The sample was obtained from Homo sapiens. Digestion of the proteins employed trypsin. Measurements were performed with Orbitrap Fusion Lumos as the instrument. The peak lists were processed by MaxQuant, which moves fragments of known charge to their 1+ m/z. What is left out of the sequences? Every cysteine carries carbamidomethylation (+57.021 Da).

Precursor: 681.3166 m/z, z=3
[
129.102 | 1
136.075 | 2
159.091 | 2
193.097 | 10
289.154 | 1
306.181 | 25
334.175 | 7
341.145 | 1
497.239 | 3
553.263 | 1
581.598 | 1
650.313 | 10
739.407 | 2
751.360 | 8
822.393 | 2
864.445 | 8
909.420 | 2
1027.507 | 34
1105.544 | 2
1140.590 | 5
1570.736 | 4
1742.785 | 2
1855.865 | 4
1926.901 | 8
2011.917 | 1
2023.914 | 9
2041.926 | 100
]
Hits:
  DALGDSLQVPVSPSSTTSSR + a calcium ion in place of two protons (+37.947 Da) (site open) | about even
Precursor neutral mass: 2040.928 Da
Annotated peaks:
581.598: y17+++
822.393: y8
909.420: y9
1105.544: y11
1742.785: y17
1855.865: y18
1926.901: y19
2041.926: prec